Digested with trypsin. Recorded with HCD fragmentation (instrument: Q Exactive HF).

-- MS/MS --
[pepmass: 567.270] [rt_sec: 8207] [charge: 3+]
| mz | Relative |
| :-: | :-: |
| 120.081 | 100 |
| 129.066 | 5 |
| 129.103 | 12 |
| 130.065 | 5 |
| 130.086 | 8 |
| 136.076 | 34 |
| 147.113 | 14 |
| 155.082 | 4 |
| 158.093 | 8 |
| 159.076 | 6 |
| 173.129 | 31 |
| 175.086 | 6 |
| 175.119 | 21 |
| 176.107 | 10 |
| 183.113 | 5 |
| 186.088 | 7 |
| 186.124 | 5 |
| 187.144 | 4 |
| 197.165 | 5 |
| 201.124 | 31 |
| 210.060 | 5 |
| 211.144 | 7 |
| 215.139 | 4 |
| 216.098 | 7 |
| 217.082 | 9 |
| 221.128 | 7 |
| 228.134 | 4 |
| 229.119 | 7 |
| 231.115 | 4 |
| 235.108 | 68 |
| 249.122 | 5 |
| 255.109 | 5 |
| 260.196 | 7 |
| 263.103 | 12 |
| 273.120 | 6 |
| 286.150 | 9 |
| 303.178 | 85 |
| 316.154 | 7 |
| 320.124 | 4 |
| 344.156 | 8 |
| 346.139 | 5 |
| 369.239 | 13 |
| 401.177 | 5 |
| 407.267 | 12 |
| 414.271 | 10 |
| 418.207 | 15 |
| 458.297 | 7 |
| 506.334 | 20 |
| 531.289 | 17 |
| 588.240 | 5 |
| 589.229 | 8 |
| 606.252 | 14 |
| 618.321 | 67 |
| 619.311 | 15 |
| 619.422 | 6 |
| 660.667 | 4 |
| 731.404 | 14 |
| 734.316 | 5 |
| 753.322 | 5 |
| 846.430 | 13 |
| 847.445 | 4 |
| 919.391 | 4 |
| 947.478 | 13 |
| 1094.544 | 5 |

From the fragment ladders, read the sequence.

At charge 3+, a precursor m/z of 567.270 gives a neutral mass of 1698.788 Da.

y ladder, read from the C-terminal end, beginning with water plus a proton (19.018):
y1 175.119: +156.101 = R
y2 303.178: +128.059 = Q
y3 418.207: +115.029 = D
y4 531.289: +113.082 = L/I
y5 618.321: +87.032 = S
y6 731.404: +113.083 = L/I
y7 846.430: +115.026 = D
y8 947.478: +101.048 = T
y9 1094.544: +147.066 = F
The gap from the last y ion to the whole peptide (MH+) is 605.25, which corresponds to a gap that this step does not resolve

b series, read from the N-terminus, beginning at a proton (1.007):
b2 263.103: +262.096 = a gap, perhaps D + F, or M + M
b3 320.124: +57.021 = G
b ion 606.252: +286.128 = a gap that this step does not resolve
b ion 753.322: +147.070 = F

Putting the steps together: <gap 262.096>G<gap 286.128>FTDLSLDQR. This is not a full sequence. I and L are not distinguished.

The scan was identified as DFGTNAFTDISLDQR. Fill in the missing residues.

- DF: calculated 262.095, observed 262.096
- TNA: calculated 286.128, observed 286.128
The whole peptide comes to 1698.785 Da, against 1698.788 measured.

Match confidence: 99%
Fragment annotation:
120.081: immonium F
158.093: y1-NH3
159.076: int(GT)
173.129: int(IS-CO)
175.119: y1
183.113: int(IS-H2O)
186.088: int(NA)
201.124: int(IS)
216.098: int(TN)
217.082: int(TD)
221.128: int(FT-CO)
229.119: int(DI)
231.115: int(FT-H2O)
235.108: a2
249.122: int(FT)
255.109: int(GTN-H2O)
263.103: b2
273.120: int(GTN)
286.150: y2-NH3
303.178: y2
320.124: b3
344.156: int(GTNA)
401.177: y3-NH3
418.207: y3
531.289: y4
588.240: b6-H2O
589.229: b6-NH3
606.252: b6
618.321: y5
731.404: y6
753.322: b7
846.430: y7
947.478: y8
1094.544: y9